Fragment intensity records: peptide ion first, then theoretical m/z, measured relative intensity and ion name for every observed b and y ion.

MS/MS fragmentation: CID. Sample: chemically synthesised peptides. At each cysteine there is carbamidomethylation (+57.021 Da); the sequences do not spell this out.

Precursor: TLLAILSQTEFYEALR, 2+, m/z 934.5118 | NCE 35
x=328.2231, relInt=5, label=b3; x=359.2401, relInt=4, label=y3; x=399.2602, relInt=14, label=b4; x=488.2827, relInt=10, label=y4; x=512.3442, relInt=19, label=b5; x=514.7560, relInt=2, label=y8^2; x=578.7853, relInt=1, label=y9^2; x=625.4283, relInt=19, label=b6; x=651.3461, relInt=13, label=y5; x=678.8433, relInt=5, label=y11^2;
x=712.4603, relInt=27, label=b7; x=735.3854, relInt=3, label=y12^2; x=770.9039, relInt=15, label=y13^2; x=798.4145, relInt=19, label=y6; x=827.4460, relInt=12, label=y14^2; x=840.5189, relInt=11, label=b8; x=883.9880, relInt=4, label=y15^2; x=927.4570, relInt=11, label=y7; x=941.5666, relInt=2, label=b9; x=1028.5048, relInt=35, label=y8;
x=1070.6093, relInt=4, label=b10; x=1156.5634, relInt=83, label=y9; x=1217.6776, relInt=10, label=b11; x=1243.5953, relInt=100, label=y10; x=1356.6794, relInt=54, label=y11; x=1380.7410, relInt=8, label=b12; x=1469.7634, relInt=12, label=y12; x=1509.7836, relInt=4, label=b13; x=1540.8005, relInt=5, label=y13; x=1580.8207, relInt=4, label=b14;
x=1693.9047, relInt=5, label=b15

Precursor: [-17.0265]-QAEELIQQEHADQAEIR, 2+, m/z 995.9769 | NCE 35
x=288.2030, relInt=6, label=y2; x=312.1190, relInt=8, label=b3; x=417.2456, relInt=8, label=y3; x=441.1616, relInt=52, label=b4; x=470.2358, relInt=3, label=y8^2; x=488.2827, relInt=14, label=y4; x=554.2457, relInt=48, label=b5; x=595.2778, relInt=1, label=b10^2; x=598.7864, relInt=19, label=y10^2; x=616.3413, relInt=53, label=y5;
x=630.7964, relInt=2, label=b11^2; x=662.8157, relInt=10, label=y11^2; x=667.3297, relInt=21, label=b6; x=719.3577, relInt=29, label=y12^2; x=731.3682, relInt=46, label=y6; x=752.3392, relInt=2, label=b13^2; x=775.8997, relInt=29, label=y13^2; x=787.8577, relInt=2, label=b14^2; x=795.3883, relInt=3, label=b7; x=802.4053, relInt=64, label=y7;
x=840.4210, relInt=19, label=y14^2; x=852.3790, relInt=3, label=b15^2; x=904.9423, relInt=4, label=y15^2; x=908.9210, relInt=2, label=b16^2; x=923.4469, relInt=11, label=b8; x=939.4643, relInt=100, label=y8; x=940.4609, relInt=36, label=y16^2; x=1052.4895, relInt=13, label=b9; x=1068.5068, relInt=57, label=y9; x=1189.5483, relInt=31, label=b10;
x=1196.5654, relInt=48, label=y10; x=1260.5854, relInt=25, label=b11; x=1324.6240, relInt=56, label=y11; x=1375.6124, relInt=46, label=b12; x=1437.7081, relInt=18, label=y12; x=1503.6710, relInt=11, label=b13; x=1574.7081, relInt=9, label=b14; x=1703.7507, relInt=13, label=b15; x=1816.8348, relInt=13, label=b16

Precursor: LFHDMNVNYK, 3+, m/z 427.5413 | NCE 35
x=147.1128, relInt=12, label=y1; x=199.6130, relInt=5, label=b3^2; x=212.6132, relInt=5, label=y3^2; x=257.1264, relInt=14, label=b4^2; x=261.1598, relInt=3, label=b2; x=262.1474, relInt=16, label=y4^2; x=310.1761, relInt=39, label=y2; x=319.1689, relInt=9, label=y5^2; x=322.6467, relInt=8, label=b5^2; x=379.6682, relInt=27, label=b6^2;
x=384.6891, relInt=27, label=y6^2; x=398.2187, relInt=11, label=b3; x=442.2025, relInt=3, label=y7^2; x=486.2238, relInt=12, label=b8^2; x=510.7320, relInt=34, label=y8^2; x=513.2456, relInt=38, label=b4; x=523.2875, relInt=92, label=y4; x=567.7555, relInt=11, label=b9^2; x=584.2662, relInt=100, label=y9^2; x=637.3304, relInt=48, label=y5;
x=644.2861, relInt=14, label=b5; x=758.3290, relInt=34, label=b6; x=768.3709, relInt=6, label=y6; x=857.3975, relInt=3, label=b7; x=883.3978, relInt=5, label=y7

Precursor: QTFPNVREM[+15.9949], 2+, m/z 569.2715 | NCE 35
x=166.0532, relInt=4, label=y1; x=230.1135, relInt=12, label=b2; x=295.0958, relInt=4, label=y2; x=377.1819, relInt=12, label=b3; x=381.1842, relInt=100, label=y6^2; x=451.1969, relInt=72, label=y3; x=454.7184, relInt=32, label=y7^2; x=474.2347, relInt=4, label=b4; x=486.7485, relInt=16, label=b8^2; x=505.2422, relInt=8, label=y8^2;
x=550.2654, relInt=12, label=y4; x=664.3083, relInt=8, label=y5; x=761.3610, relInt=56, label=y6; x=908.4294, relInt=16, label=y7; x=972.4897, relInt=8, label=b8

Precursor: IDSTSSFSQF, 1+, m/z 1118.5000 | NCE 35
x=381.1768, relInt=6, label=y3; x=417.1980, relInt=2, label=b4; x=504.2300, relInt=5, label=b5; x=528.2453, relInt=16, label=y4; x=591.2620, relInt=7, label=b6; x=615.2773, relInt=23, label=y5; x=702.3093, relInt=65, label=y6; x=738.3304, relInt=37, label=b7; x=803.3570, relInt=13, label=y7; x=825.3625, relInt=18, label=b8;
x=890.3890, relInt=27, label=y8; x=953.4211, relInt=100, label=b9; x=1005.4160, relInt=3, label=y9

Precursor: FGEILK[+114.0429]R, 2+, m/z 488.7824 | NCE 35
x=175.1190, relInt=10, label=y1; x=205.0972, relInt=25, label=b2; x=322.2161, relInt=2, label=y4^2; x=334.1397, relInt=48, label=b3; x=386.7374, relInt=6, label=y5^2; x=401.7265, relInt=2, label=b6^2; x=415.2481, relInt=13, label=y6^2; x=417.2568, relInt=49, label=y2; x=447.2238, relInt=28, label=b4; x=530.3409, relInt=100, label=y3;
x=560.3079, relInt=10, label=b5; x=643.4250, relInt=59, label=y4; x=772.4676, relInt=18, label=y5; x=802.4457, relInt=18, label=b6; x=829.4890, relInt=17, label=y6

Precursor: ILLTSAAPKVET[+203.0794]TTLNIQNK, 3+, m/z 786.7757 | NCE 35
x=227.1754, relInt=4, label=b2; x=261.1557, relInt=5, label=y2; x=308.6743, relInt=2, label=y5^2; x=340.2595, relInt=10, label=b3; x=365.2163, relInt=1, label=y6^2; x=389.2143, relInt=11, label=y3; x=415.7402, relInt=3, label=y7^2; x=441.3072, relInt=9, label=b4; x=448.2842, relInt=1, label=b9^2; x=466.2640, relInt=4, label=y8^2;
x=497.8184, relInt=6, label=b10^2; x=502.2984, relInt=14, label=y4; x=528.3392, relInt=22, label=b5; x=562.3397, relInt=7, label=b11^2; x=599.3763, relInt=38, label=b6; x=616.3413, relInt=36, label=y5; x=618.3275, relInt=8, label=y9^2; x=670.4134, relInt=22, label=b7; x=682.8488, relInt=8, label=y10^2; x=714.4033, relInt=65, label=b12^2;
x=729.4254, relInt=52, label=y6; x=732.3831, relInt=10, label=y11^2; x=764.9271, relInt=63, label=b13^2; x=767.4662, relInt=7, label=b8; x=796.4305, relInt=2, label=y12^2; x=815.4509, relInt=15, label=b14^2; x=830.4730, relInt=12, label=y7; x=844.9569, relInt=44, label=y13^2; x=871.9929, relInt=7, label=b15^2; x=880.4755, relInt=58, label=y14^2;
x=895.5612, relInt=5, label=b9; x=915.9940, relInt=100, label=y15^2; x=929.0144, relInt=20, label=b16^2; x=931.5208, relInt=11, label=y8; x=959.5100, relInt=34, label=y16^2; x=985.5565, relInt=15, label=b17^2; x=994.6295, relInt=7, label=b10; x=1010.0339, relInt=26, label=y17^2; x=1049.5857, relInt=8, label=b18^2; x=1066.5759, relInt=57, label=y18^2;
x=1106.6072, relInt=6, label=b19^2; x=1123.6721, relInt=6, label=b11; x=1235.6478, relInt=2, label=y9; x=1427.7992, relInt=6, label=b12

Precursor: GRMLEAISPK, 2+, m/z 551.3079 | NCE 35
x=214.1299, relInt=3, label=b2; x=244.1656, relInt=40, label=y2; x=331.1976, relInt=27, label=y3; x=345.1703, relInt=1, label=b3; x=429.7287, relInt=3, label=b8^2; x=444.2816, relInt=3, label=y4; x=458.2544, relInt=3, label=b4; x=478.2551, relInt=3, label=b9^2; x=515.3188, relInt=21, label=y5; x=587.2970, relInt=23, label=b5;
x=644.3614, relInt=4, label=y6; x=658.3341, relInt=13, label=b6; x=757.4454, relInt=4, label=y7; x=771.4182, relInt=54, label=b7; x=858.4502, relInt=100, label=b8; x=888.4859, relInt=10, label=y8; x=955.5030, relInt=1, label=b9

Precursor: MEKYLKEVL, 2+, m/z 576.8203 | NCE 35
x=231.1703, relInt=6, label=y2; x=261.0904, relInt=13, label=b2; x=360.2129, relInt=2, label=y3; x=389.1853, relInt=6, label=b3; x=397.2175, relInt=4, label=b6^2; x=446.7787, relInt=37, label=y7^2; x=461.7388, relInt=8, label=b7^2; x=488.3079, relInt=23, label=y4; x=511.3000, relInt=100, label=y8^2; x=552.2487, relInt=15, label=b4;
x=601.3920, relInt=14, label=y5; x=665.3327, relInt=28, label=b5; x=764.4553, relInt=28, label=y6; x=793.4277, relInt=10, label=b6; x=892.5502, relInt=23, label=y7; x=922.4703, relInt=10, label=b7; x=1021.5387, relInt=11, label=b8

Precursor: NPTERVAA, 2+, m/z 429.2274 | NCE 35
x=161.0921, relInt=13, label=y2; x=212.1030, relInt=29, label=b2; x=260.1605, relInt=2, label=y3; x=313.1506, relInt=6, label=b3; x=323.6796, relInt=30, label=y6^2; x=349.1850, relInt=14, label=b6^2; x=372.2060, relInt=100, label=y7^2; x=384.7036, relInt=84, label=b7^2; x=416.2616, relInt=13, label=y4; x=442.1932, relInt=2, label=b4;
x=545.3042, relInt=31, label=y5; x=598.2944, relInt=5, label=b5; x=646.3519, relInt=45, label=y6; x=697.3628, relInt=15, label=b6; x=743.4046, relInt=3, label=y7; x=768.3999, relInt=2, label=b7

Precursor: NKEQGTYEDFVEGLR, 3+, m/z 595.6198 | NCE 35
x=175.1190, relInt=4, label=y1; x=243.1452, relInt=6, label=b2; x=287.1714, relInt=6, label=y5^2; x=288.2030, relInt=6, label=y2; x=345.2245, relInt=56, label=y3; x=360.7056, relInt=8, label=y6^2; x=372.1878, relInt=4, label=b3; x=411.1931, relInt=4, label=b7^2; x=418.2191, relInt=6, label=y7^2; x=474.2671, relInt=100, label=y4;
x=475.7143, relInt=46, label=b8^2; x=482.7404, relInt=6, label=y8^2; x=500.2463, relInt=10, label=b4; x=533.2278, relInt=17, label=b9^2; x=557.2678, relInt=4, label=b5; x=564.2720, relInt=12, label=y9^2; x=573.3355, relInt=62, label=y5; x=606.7620, relInt=12, label=b10^2; x=643.3066, relInt=15, label=y11^2; x=656.2962, relInt=46, label=b11^2;
x=658.3155, relInt=12, label=b6; x=707.3359, relInt=8, label=y12^2; x=720.4039, relInt=38, label=y6; x=749.3282, relInt=8, label=b13^2; x=771.8572, relInt=10, label=y13^2; x=805.8703, relInt=21, label=b14^2; x=821.3788, relInt=8, label=b7; x=835.4308, relInt=25, label=y7; x=950.4214, relInt=6, label=b8; x=964.4734, relInt=8, label=y8;
x=1065.4484, relInt=6, label=b9; x=1212.5167, relInt=2, label=b10

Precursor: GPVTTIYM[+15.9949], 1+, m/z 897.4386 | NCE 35
x=329.1166, relInt=24, label=y2; x=355.1976, relInt=8, label=b4; x=442.2006, relInt=14, label=y3; x=456.2453, relInt=13, label=b5; x=543.2483, relInt=18, label=y4; x=569.3293, relInt=100, label=b6; x=644.2960, relInt=37, label=y5; x=732.3926, relInt=67, label=b7; x=743.3644, relInt=6, label=y6; x=840.4172, relInt=42, label=y7